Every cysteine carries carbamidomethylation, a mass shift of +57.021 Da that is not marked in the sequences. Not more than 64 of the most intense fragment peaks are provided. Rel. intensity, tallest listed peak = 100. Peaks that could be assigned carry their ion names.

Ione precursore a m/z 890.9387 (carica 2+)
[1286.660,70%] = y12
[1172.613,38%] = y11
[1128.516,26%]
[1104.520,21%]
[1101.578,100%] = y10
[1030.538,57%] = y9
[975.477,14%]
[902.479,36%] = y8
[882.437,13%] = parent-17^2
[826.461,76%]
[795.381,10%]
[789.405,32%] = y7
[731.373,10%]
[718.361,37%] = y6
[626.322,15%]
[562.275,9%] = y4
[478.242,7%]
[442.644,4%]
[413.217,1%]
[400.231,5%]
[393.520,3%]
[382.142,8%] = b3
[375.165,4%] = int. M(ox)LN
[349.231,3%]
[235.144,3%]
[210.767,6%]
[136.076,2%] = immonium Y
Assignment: YAM(ox)LNAAQIAGVNCLR
Probability correct: 0.90
Mods: oxidation on M3 | Elemental formula: C75H125N23O23S2 | Calculated mass: 1779.8760 Da | Error: -7.4 ppm | From protein: Uncharacterized protein (CHLRE_16g677000v5, A0A2K3CVB0) | Organism: Chlamydomonas reinhardtii | Stretches of unproven order: Y1-M3, G11-V12, N13-R16

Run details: Species sampled: Chlamydomonas reinhardtii. Recorded for this sample: material: cells, membrane-enriched pellet; treatment: control (UV-B blocked); time: 16 h; medium: High Salt Medium. The proteins were cleaved with trypsin. Acquisition instrument: Q Exactive HF.